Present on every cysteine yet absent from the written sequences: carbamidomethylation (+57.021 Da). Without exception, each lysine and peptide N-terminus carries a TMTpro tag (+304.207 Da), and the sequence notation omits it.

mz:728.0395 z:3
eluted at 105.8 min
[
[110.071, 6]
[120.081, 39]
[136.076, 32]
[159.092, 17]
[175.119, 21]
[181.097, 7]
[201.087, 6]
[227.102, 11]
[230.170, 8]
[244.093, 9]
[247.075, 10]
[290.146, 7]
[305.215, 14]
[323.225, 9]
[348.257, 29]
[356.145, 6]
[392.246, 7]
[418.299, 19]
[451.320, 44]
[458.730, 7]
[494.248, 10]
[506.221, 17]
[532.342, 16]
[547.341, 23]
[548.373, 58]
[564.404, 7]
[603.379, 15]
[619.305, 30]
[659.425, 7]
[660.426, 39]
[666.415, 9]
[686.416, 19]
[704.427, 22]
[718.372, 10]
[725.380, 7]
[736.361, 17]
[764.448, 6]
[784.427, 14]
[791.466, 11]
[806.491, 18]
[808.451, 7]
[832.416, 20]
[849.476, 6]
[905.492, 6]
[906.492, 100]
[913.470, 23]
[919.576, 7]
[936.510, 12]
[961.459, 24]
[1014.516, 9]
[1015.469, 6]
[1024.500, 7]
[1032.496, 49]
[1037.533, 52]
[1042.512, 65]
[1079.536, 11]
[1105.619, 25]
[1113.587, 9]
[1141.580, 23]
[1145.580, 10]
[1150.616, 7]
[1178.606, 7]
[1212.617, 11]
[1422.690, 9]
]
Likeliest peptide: LELMDMIAENVLSEDR (confidence 0.99)
Mods: only the fixed ones | Mass error: -0.7 ppm | Intensity explained: 39% | Source protein: Vacuolar protein sorting-associated protein 33A (Vps33a, Q63615) | Taxon: Rattus norvegicus | Residues the ladder does not order: S13-E14
Fragment ions: y1+ = 175.119 | y2+ = 290.146 | cleaved tag = 305.215 | b1+ = 418.299 | y4+ = 506.221 | b2+ = 547.341 | y5+ = 619.305 | b3+ = 660.426 | y6+ = 718.372 | b4+ = 791.466 | y7+ = 832.416 | b5+ = 906.492 | y8+ = 961.459 | y9-NH3+ = 1015.469 | y9+ = 1032.496 | b6+ = 1037.533 | y10+ = 1145.580 | b7+ = 1150.616

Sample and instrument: Organism: Rattus norvegicus. Conditions of this sample: material: hippocampus; time: aged (70 weeks old at start); tmt mix: ethanol gavage and water gavage rats; fraction: 2. Digestion enzyme: trypsin. Analysis was carried out on Q Exactive HF.